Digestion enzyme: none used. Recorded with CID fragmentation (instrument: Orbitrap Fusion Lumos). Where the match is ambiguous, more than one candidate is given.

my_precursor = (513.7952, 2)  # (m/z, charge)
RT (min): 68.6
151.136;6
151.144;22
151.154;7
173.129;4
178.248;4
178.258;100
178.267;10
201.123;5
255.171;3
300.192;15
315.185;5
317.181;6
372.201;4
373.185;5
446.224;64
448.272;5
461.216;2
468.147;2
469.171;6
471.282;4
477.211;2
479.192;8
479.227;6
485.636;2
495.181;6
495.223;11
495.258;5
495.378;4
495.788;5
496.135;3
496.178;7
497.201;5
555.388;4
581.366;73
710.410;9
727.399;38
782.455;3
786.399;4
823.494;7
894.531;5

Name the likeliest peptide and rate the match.
1) SIVPALEIAN (prob. 0.99)

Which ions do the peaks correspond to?
173.129 a2, 201.123 b2, 300.192 b3, 317.181 y3, 446.224 y4, 581.366 b6, 710.410 b7, 727.399 y7, 823.494 b8, 894.531 b9

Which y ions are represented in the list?
y3, y4 and y7.

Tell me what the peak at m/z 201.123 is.
m/z 201.123: b2, the first 2 residues (SI), charge 1+.

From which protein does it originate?
60 kDa heat shock protein, mitochondrial (HSPD1, P10809), residues 256 to 265.

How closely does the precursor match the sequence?
Theory gives m/z 513.7951; the error is then +0.1 ppm.